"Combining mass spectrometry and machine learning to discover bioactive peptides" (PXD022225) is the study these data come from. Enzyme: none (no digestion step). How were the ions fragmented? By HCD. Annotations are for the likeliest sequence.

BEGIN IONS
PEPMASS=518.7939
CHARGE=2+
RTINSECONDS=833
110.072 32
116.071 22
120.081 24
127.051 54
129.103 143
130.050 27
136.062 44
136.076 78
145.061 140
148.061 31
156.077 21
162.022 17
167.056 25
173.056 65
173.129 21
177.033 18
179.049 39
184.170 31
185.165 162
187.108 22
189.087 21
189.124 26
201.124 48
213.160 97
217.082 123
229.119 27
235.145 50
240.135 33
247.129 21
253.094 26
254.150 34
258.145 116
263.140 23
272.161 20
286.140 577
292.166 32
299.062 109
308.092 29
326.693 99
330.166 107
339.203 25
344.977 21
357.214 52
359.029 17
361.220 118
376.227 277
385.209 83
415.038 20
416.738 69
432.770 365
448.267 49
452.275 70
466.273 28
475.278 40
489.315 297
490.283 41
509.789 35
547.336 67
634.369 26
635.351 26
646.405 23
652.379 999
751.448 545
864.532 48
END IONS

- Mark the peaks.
  y3 = 361.220, y4 = 489.315, y5 = 652.379, y5^2+ = 326.693, y6 = 751.448, y6^2+ = 376.227, y7 = 864.532, y7^2+ = 432.770, y8^2+ = 490.283, b2 = 173.056, b3 = 286.140, b4 = 385.209, b7^2+ = 416.738, b8^2+ = 466.273, y2-18 = 187.108, y5-18 = 634.369, y5-17 = 635.351, a2 = 145.061, a3 = 258.145, a4 = 357.214, parent-18^2+ = 509.789, int(IV-28) = 185.165, int(DI-28) = 201.124, int(IV) = 213.160, int(DI) = 229.119, int(VY-28) = 235.145, int(VY) = 263.140, int(YK) = 292.166, int(YKR) = 448.267, int(VYKR) = 547.336, immonium Y = 136.076

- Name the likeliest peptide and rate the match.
  GDIVYKRVS
Confidence: very high

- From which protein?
  Fatty acid-binding protein, liver (Fabp1, P12710), residues 116 to 124.

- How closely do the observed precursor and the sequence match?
  The mass error is +1.9 ppm, as the calculated m/z is 518.7929.

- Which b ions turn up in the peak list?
  b2, b3, b4, b7 and b8.